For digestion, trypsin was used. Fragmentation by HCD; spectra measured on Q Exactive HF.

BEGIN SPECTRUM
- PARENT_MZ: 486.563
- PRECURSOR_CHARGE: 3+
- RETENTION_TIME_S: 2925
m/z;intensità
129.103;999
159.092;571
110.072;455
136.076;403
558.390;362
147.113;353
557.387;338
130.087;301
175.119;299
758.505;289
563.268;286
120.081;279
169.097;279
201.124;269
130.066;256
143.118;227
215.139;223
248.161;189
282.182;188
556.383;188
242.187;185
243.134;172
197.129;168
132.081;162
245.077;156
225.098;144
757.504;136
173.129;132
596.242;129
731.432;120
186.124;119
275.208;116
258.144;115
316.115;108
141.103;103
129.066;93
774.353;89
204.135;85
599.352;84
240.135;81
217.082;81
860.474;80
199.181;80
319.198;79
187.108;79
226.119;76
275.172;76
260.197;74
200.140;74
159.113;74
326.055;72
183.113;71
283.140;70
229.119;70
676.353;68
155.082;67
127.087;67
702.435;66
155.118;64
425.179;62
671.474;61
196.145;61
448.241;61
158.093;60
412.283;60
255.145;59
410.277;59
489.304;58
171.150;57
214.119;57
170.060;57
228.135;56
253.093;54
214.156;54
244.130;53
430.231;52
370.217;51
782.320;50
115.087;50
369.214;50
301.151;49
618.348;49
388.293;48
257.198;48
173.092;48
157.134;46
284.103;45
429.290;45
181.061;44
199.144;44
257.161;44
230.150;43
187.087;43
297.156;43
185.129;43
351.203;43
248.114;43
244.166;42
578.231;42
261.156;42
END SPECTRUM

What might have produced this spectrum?
#1 HSAEGNWIDEATK (confidence 0.99)

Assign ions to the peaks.
y1-H2O+ = 129.103 | imm W = 159.092 | imm H = 110.072 | y1+ = 147.113 | y1-NH3+ = 130.087 | y5+ = 563.268 | y2+ = 248.161 | b2+ = 225.098 | b6+ = 596.242 | internal DEA = 316.115 | y3+ = 319.198 | y6+ = 676.353 | b4+ = 425.179 | y4+ = 448.241 | y4-H2O+ = 430.231 | b7+ = 782.320 | y2-H2O+ = 230.150 | b6-H2O+ = 578.231

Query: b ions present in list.
b2, b4, b6 and b7.